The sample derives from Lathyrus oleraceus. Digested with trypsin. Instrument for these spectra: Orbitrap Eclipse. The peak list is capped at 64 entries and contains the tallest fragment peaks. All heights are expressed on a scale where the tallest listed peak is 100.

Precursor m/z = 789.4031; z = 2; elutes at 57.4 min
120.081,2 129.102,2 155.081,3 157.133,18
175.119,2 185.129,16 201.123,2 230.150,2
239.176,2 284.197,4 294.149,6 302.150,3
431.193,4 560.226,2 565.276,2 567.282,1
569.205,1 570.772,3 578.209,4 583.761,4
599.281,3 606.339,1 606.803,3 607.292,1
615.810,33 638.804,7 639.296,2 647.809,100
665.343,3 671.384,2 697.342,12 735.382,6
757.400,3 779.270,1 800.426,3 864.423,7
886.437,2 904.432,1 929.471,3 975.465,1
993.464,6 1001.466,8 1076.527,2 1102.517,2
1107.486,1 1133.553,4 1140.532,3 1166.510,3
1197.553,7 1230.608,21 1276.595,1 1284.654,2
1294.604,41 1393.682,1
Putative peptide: ALVPGFEEGIRDM[Oxidation]K (high, 99%)
Formula: C69H112N18O22S; Theoretical neutral mass: 1576.7919 Da; Mass error: -0.2 ppm; Share of listed intensity explained: 88%; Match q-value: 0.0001; Protein: peptidylprolyl isomerase (KIW84_046351, A0A9D4XLM0); Species: Pisum sativum; Precursor neutral mass: 1576.792 Da; Residues the ladder does not order: A1-L2, G9-I10, R11-D12, M13-K14
Marked peaks: 647.809 is y11^2+, 1294.604 is y11, 615.810 is y11-CH4SO^2+, 1230.608 is y11-CH4SO, 157.133 is a2, 185.129 is b2, 697.342 is y12^2+, 1197.553 is y10, 638.804 is y11-H2O^2+, 864.423 is y7, 294.149 is y2, 993.464 is y8, 735.382 is y6, 1133.553 is y10-CH4SO, 431.193 is int. PGFE, 284.197 is b3, 599.281 is y10^2+, 665.343 is y12-CH4SO^2+, 302.150 is int. PGF, 757.400 is precursor-CH4SO^2+, 155.081 is int. PG, 929.471 is y8-CH4SO, 570.772 is y9^2+, 1140.532 is y9, 800.426 is y7-CH4SO, 565.276 is y4, 129.102 is y1-H2O, 1284.654 is b12, 671.384 is y6-CH4SO, 230.150 is y2-CH4SO, 120.081 is Imm-F, 639.296 is y11-NH3^2+, 1276.595 is y11-H2O, 567.282 is y10-CH4SO^2+, 1393.682 is y12, 975.465 is y8-H2O